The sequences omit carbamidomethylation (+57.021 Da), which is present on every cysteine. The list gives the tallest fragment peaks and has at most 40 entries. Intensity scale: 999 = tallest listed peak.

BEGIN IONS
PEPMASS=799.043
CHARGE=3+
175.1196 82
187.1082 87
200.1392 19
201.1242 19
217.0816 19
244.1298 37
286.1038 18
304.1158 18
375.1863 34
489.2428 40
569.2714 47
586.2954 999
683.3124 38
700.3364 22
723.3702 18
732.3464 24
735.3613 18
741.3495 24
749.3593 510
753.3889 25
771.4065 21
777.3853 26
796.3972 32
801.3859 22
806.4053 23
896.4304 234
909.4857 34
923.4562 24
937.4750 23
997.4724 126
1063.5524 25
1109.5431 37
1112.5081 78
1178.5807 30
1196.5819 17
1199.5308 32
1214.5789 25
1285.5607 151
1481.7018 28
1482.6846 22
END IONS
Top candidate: SVGATTHVGVTAS[Formyl]SDTFYPGQER (confidence 60%) or SVGATTHVGVT[Formyl]ASSDTFYPGQER (confidence 25%)
The site of the modification is ambiguous.
Measured neutral mass: 2394.107 Da
Ions assigned, taking the likeliest candidate:
175.1196,y(1) +R
489.2428,y(4) +GQE
586.2954,y(5) +P
749.3593,y(6) +Y
375.1863,y(6) 2+
896.4304,y(7) +F
997.4724,y(8) +T
1112.5081,y(9) +D
1199.5308,y(10) +S
187.1082,b(2) +SV
244.1298,b(3) +G
753.3889,b(8)
909.4857,b(10) +GV
1196.5819,b(13) +TAS[Formyl]
569.2714,y(5)-NH3
1063.5524,b(12)-H2O
1178.5807,b(13)-H2O
1481.7018,b(16)-H2O
741.3495,b(16)-H2O 2+
201.1242,VT internal
217.0816,DT internal
286.1038,SDT-H2O internal
304.1158,SDT internal

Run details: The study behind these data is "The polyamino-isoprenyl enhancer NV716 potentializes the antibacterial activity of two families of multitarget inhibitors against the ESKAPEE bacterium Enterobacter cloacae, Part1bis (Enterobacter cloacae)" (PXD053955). Source organism: Enterobacter cloacae. Sample details: strain: ATCC 23355; material: cell lysate; extract: streptavidin enrichment of click-labelled proteins. Digestion was done with trypsin. Analysis was carried out on Q Exactive Plus. These are deconvoluted peaks, so an ion of higher charge, the precursor included, can appear at its 1+ m/z.